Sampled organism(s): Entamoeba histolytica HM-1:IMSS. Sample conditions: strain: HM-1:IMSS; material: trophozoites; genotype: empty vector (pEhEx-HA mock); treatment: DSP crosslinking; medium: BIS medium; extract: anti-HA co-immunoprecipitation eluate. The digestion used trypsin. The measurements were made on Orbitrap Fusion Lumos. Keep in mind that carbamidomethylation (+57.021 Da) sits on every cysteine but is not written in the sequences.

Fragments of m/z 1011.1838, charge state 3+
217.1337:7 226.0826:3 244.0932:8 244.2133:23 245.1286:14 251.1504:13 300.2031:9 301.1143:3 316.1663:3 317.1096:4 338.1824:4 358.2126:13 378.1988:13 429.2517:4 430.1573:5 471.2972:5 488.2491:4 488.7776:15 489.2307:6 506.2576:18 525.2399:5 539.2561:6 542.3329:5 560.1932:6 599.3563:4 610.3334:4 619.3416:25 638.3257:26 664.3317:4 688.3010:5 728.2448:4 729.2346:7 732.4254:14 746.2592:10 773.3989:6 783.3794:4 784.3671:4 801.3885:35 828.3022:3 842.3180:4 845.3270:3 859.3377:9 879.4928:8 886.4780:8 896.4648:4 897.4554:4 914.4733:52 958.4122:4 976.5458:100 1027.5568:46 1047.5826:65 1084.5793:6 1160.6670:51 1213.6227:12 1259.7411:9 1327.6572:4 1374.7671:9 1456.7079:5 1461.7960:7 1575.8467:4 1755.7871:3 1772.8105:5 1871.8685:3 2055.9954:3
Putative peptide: IHSSNVYIIGENENSDVIAPFIIQSGSK
P(correct): 99%
Modifications: none
Calculated mass: 3030.5298 Da
Error: -0.1 ppm
Bonds covered: 22 of 27
From protein: VWFA domain-containing protein (EHI_081290, C4M5B4)
Position in protein: 116-143
Organism: Entamoeba histolytica
Fragment assignments:
y9: 976.5458
y10: 1047.5826
b8: 914.4733
y11: 1160.6670
b9: 1027.5568
b7: 801.3885
b6: 638.3257
y6: 619.3416
y5: 506.2576
y9++: 488.7776
y7: 732.4254
internal PF: 245.1286
internal PFI: 358.2126
y4: 378.1988
b2: 251.1504
b11: 1213.6227
y13: 1374.7671
y12: 1259.7411
a8: 886.4780
y8: 879.4928
internal EN: 244.0932
internal PF-CO: 217.1337
y14: 1461.7960
y5-NH3: 489.2307
b10: 1084.5793
a7: 773.3989
b5: 539.2561
b16: 1772.8105
internal GENE: 430.1573
b13: 1456.7079
internal PFII: 471.2972
a6: 610.3334
internal IAPF: 429.2517
b3: 338.1824
y15: 1575.8467
b7-NH3: 784.3671
internal NSD: 317.1096
b7-H2O: 783.3794
b12: 1327.6572
b8-H2O: 896.4648
b8-NH3: 897.4554
internal PFIIQ: 599.3563
b12++: 664.3317
y5-H2O: 488.2491
b16-NH3: 1755.7871
b19: 2055.9954
internal EN-H2O: 226.0826
b17: 1871.8685
internal GEN: 301.1143
internal APF: 316.1663